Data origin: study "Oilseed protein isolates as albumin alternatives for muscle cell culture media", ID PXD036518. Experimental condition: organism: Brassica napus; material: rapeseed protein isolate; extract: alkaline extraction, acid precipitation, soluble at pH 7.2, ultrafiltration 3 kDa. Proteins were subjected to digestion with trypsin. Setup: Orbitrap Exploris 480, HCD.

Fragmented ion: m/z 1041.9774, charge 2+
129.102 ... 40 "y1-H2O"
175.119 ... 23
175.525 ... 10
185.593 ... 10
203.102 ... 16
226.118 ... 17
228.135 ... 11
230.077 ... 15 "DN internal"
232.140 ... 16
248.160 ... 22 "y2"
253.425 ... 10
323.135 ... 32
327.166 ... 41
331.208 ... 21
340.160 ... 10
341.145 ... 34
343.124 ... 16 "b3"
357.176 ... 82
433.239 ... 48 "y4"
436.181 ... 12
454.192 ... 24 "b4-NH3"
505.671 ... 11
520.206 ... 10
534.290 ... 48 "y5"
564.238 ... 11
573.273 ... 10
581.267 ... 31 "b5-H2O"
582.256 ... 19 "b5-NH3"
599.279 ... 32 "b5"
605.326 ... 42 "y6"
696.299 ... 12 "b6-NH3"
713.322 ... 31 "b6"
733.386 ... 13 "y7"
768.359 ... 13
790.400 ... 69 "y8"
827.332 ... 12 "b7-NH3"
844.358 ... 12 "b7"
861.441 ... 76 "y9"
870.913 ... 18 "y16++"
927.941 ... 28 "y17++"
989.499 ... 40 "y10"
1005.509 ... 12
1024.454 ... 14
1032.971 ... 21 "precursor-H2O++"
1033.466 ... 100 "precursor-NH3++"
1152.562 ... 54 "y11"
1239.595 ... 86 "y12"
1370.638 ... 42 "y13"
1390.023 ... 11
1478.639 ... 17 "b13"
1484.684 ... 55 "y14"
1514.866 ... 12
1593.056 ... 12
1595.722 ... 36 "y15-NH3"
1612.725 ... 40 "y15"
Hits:
1) (+42.01)-ADNKQNMSYQAGQATGQTK [99%]
Chemical formula: C84H135N27O33S
Matched intensity: 70%
Backbone bonds with an ion: 15 of 18